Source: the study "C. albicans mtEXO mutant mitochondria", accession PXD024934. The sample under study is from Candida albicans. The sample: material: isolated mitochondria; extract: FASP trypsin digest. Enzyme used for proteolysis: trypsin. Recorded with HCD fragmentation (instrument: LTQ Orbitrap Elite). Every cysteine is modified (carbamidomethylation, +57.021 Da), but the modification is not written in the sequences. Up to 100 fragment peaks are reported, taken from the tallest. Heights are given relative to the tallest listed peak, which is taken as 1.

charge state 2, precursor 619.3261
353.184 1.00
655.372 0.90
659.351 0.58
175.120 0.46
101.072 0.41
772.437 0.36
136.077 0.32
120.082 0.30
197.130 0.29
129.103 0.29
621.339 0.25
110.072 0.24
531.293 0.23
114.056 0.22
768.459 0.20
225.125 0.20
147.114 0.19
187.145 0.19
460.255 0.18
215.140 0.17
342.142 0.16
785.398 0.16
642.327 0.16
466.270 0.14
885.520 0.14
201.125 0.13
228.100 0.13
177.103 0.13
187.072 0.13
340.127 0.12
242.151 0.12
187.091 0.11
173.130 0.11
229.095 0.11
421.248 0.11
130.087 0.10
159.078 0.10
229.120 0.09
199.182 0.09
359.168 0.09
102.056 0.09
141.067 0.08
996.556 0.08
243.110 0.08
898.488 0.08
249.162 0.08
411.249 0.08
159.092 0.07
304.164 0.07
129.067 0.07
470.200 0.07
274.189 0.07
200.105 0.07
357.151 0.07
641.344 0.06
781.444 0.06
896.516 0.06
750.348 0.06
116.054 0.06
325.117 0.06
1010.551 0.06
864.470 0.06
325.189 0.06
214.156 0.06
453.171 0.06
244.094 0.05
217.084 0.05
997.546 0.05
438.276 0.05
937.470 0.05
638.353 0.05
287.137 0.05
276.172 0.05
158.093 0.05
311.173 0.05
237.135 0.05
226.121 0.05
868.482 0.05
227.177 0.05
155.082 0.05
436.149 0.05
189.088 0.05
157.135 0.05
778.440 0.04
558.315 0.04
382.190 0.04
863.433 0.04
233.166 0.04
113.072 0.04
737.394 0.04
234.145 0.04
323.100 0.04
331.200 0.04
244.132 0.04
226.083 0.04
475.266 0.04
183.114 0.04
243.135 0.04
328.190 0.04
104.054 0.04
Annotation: 101.072 [imm(Q)], 110.072 [imm(H)], 114.056 [b1+], 120.082 [imm(F)], 158.093 [y1-NH3+], 175.120 [y1+], 200.105 [a2+], 228.100 [b2+], 274.189 [y2+], 325.117 [b3-NH3+], 328.190 [y5++], 342.142 [b3+], 382.190 [int PFH], 411.249 [y3+], 453.171 [b4-NH3+], 470.200 [b4+], 558.315 [y4+], 655.372 [y5+], 768.459 [y6+], 896.516 [y7+], 1010.551 [y8+]
Putative IDs:
1. (ac)-ANNQLPFHVR, very strong
Elemental formula: C55H84N18O15; Calculated mass: 1236.6364 Da; Intensity explained: 29%; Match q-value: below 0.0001; From protein: Uncharacterized protein (CAALFM_C105790WA, A0A1D8PDP5); Location: 2-11; Taxon: Candida albicans